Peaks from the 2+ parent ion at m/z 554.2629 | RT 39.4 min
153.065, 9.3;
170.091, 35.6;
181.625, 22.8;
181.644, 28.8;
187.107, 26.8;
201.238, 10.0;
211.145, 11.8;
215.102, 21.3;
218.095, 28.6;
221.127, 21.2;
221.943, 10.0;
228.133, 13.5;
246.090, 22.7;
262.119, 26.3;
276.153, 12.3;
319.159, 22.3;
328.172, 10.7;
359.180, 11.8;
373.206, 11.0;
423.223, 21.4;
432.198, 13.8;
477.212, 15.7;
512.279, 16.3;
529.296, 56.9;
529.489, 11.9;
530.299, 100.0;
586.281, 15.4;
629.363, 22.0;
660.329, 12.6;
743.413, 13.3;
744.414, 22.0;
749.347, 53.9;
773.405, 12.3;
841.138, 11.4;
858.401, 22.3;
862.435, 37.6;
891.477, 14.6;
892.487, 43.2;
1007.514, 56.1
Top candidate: NMIYYFEK
Est. probability: 99%
Other possibilities: n/a
Modifications: none
Molecular formula: C53H74N10O14S
Precursor mass error: +0.5 ppm
Bonds covered: 5 of 7
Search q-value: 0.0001
From protein: Oligomycin resistance ATP-dependent permease YOR1 (YOR1, P53049)
Protein's organism: Saccharomyces cerevisiae
Peak annotations: 218.095 -> a2, 246.090 -> b2, 276.153 -> y2, 359.180 -> b3, 423.223 -> y3, 586.281 -> y4, 749.347 -> y5, 862.435 -> y6

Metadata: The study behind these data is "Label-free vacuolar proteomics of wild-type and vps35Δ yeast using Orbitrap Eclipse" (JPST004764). The sample comes from Saccharomyces cerevisiae. Sample conditions: strain: BY4741; material: isolated vacuoles; genotype: vps35 deletion; time: stationary phase. The protease used was trypsin. Fragmentation by HCD; spectra measured on Orbitrap Eclipse.